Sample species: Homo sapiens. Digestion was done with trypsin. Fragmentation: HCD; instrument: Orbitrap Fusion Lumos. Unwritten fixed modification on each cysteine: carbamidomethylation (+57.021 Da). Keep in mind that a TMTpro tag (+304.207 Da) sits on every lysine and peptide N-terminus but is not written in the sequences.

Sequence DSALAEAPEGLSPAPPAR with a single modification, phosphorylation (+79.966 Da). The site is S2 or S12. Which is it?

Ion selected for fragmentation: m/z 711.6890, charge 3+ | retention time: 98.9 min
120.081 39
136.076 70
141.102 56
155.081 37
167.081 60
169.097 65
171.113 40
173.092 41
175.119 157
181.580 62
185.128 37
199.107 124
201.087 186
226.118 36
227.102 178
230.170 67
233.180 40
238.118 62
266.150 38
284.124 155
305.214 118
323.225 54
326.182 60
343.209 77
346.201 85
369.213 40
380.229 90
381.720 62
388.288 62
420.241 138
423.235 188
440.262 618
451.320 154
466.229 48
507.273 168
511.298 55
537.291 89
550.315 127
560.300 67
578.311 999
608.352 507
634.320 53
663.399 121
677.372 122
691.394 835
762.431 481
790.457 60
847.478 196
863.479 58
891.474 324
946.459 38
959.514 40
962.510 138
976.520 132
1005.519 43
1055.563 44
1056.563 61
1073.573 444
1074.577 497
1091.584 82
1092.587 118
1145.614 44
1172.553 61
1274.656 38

The answer is S12, corresponding to DSALAEAPEGLS(ph)PAPPAR. The ions b3 at 578.311, b4 at 691.394 and b5 at 762.431 fit S12 and not S2.

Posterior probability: 0.99
Peak labels:
- 141.102: internal AP-CO
- 169.097: internal AP
- 171.113: internal GL
- 173.092: internal AE-CO
- 175.119: y1
- 185.128: internal AL
- 199.107: internal PE-CO
- 201.087: internal AE
- 227.102: internal PE
- 266.150: internal PAP
- 284.124: internal PEG
- 305.214: cleaved tag
- 326.182: y3-NH3
- 343.209: y3
- 420.241: b1
- 423.235: y4-NH3
- 440.262: y4
- 507.273: b2
- 511.298: y5
- 537.291: y11-H3PO4(2+)
- 550.315: a3
- 560.300: b3-H2O
- 578.311: b3
- 608.352: y6
- 663.399: a4
- 677.372: y7-H3PO4
- 691.394: b4
- 762.431: b5
- 790.457: y8-H3PO4
- 847.478: y9-H3PO4
- 863.479: a6
- 891.474: b6
- 962.510: b7
- 976.520: y10-H3PO4
- 1073.573: y11-H3PO4
- 1074.577: y11-H3PO4 M+1